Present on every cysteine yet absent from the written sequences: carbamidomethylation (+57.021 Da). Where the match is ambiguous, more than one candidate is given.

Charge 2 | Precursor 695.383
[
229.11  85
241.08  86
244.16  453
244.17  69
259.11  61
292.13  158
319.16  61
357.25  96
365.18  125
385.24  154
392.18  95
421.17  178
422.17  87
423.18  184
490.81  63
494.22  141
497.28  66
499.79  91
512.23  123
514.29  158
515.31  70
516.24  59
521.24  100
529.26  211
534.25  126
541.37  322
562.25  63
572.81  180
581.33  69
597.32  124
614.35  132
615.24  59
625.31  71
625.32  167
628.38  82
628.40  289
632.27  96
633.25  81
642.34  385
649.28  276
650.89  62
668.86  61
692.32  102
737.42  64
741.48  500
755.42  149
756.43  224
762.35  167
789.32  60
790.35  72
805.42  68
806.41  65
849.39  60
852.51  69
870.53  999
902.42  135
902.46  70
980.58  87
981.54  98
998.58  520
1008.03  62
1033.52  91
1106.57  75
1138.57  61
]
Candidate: DLYQELSALIPK (near certain, 99%)
Formula: C64H104N14O20
Intensity explained: 56%
Bond coverage: 8 of 11
Precursor neutral mass: 1388.751 Da
Residues the ladder does not order: D1-L2, A8-L9, P11-K12
Peak annotations:
[
229.11  85 "b2"
241.08  86 "n/a"
244.16  453 "y2"
244.17  69 "n/a"
259.11  61 "n/a"
292.13  158 "internal YQ"
319.16  61 "n/a"
357.25  96 "y3"
365.18  125 "n/a"
385.24  154 "internal LSAL"
392.18  95 "b3"
421.17  178 "internal YQE"
422.17  87 "n/a"
423.18  184 "n/a"
490.81  63 "n/a"
494.22  141 "n/a"
497.28  66 "n/a"
499.79  91 "y9(2+)"
512.23  123 "n/a"
514.29  158 "n/a"
515.31  70 "n/a"
516.24  59 "n/a"
521.24  100 "n/a"
529.26  211 "n/a"
534.25  126 "internal LYQE"
541.37  322 "y5"
562.25  63 "n/a"
572.81  180 "y10-17(2+)"
581.33  69 "y10(2+)"
597.32  124 "n/a"
614.35  132 "n/a"
615.24  59 "n/a"
625.31  71 "n/a"
625.32  167 "n/a"
628.38  82 "n/a"
628.40  289 "y6"
632.27  96 "n/a"
633.25  81 "n/a"
642.34  385 "n/a"
649.28  276 "b5"
650.89  62 "n/a"
668.86  61 "n/a"
692.32  102 "n/a"
737.42  64 "n/a"
741.48  500 "y7"
755.42  149 "n/a"
756.43  224 "n/a"
762.35  167 "b6"
789.32  60 "n/a"
790.35  72 "n/a"
805.42  68 "n/a"
806.41  65 "n/a"
849.39  60 "b7"
852.51  69 "y8-18"
870.53  999 "y8"
902.42  135 "b8-18"
902.46  70 "n/a"
980.58  87 "y9-18"
981.54  98 "y9-17"
998.58  520 "y9"
1008.03  62 "n/a"
1033.52  91 "b9"
1106.57  75 "n/a"
1138.57  61 "n/a"
]

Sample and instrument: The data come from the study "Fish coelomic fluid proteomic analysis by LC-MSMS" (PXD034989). Protease: trypsin. Instrument: timsTOF Pro.